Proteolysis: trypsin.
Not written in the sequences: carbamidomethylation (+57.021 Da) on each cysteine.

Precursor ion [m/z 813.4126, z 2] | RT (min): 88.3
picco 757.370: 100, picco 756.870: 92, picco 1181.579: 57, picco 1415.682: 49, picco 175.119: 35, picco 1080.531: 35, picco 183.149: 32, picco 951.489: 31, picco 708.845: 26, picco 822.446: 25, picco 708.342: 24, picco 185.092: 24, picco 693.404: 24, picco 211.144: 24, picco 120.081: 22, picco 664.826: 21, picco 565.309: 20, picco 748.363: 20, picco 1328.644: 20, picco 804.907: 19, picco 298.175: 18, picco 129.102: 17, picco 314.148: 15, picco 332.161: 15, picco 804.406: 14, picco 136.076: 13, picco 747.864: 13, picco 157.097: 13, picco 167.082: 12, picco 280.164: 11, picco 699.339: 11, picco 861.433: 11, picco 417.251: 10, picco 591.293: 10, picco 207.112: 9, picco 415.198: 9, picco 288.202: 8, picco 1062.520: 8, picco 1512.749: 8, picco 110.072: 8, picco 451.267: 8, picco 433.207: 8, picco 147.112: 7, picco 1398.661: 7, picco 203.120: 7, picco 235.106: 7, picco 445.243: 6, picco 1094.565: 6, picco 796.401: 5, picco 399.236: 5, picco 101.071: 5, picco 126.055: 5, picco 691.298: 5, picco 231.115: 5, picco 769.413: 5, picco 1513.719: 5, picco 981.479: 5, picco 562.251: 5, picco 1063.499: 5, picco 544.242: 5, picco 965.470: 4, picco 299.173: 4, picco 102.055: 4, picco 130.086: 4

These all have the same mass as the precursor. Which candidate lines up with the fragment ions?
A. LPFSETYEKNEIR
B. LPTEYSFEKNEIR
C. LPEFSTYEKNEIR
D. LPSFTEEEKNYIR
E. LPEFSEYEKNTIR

D, that is, LPSFTEEEKNYIR.

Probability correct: 99%
Matched peaks: {"102.055": "E immonium", "120.081": "F immonium", "136.076": "Y immonium", "157.097": "int. PS-28", "167.082": "int. PS-18", "175.119": "y1", "183.149": "a2", "185.092": "int. PS", "207.112": "int. SF-28", "211.144": "b2", "235.106": "int. SF", "280.164": "b3-18", "288.202": "y2", "298.175": "b3", "314.148": "int. PSF-18", "332.161": "int. PSF", "417.251": "a4", "433.207": "int. PSFT", "445.243": "b4", "451.267": "y3", "562.251": "int. PSFTE", "565.309": "y4", "591.293": "y9(2+)", "664.826": "y10(2+)", "691.298": "int. PSFTEE", "693.404": "y5", "699.339": "y11-18(2+)", "708.342": "y11(2+)", "708.845": "y11(2+) M+1", "747.864": "y12-18(2+)", "748.363": "y12-17(2+)", "756.870": "y12(2+)", "757.370": "y12(2+) M+1", "804.406": "prec-18(2+)", "804.907": "prec-18(2+) M+1", "822.446": "y6", "951.489": "y7", "1062.520": "y8-18", "1063.499": "y8-17", "1080.531": "y8", "1181.579": "y9", "1328.644": "y10", "1398.661": "y11-17", "1415.682": "y11"}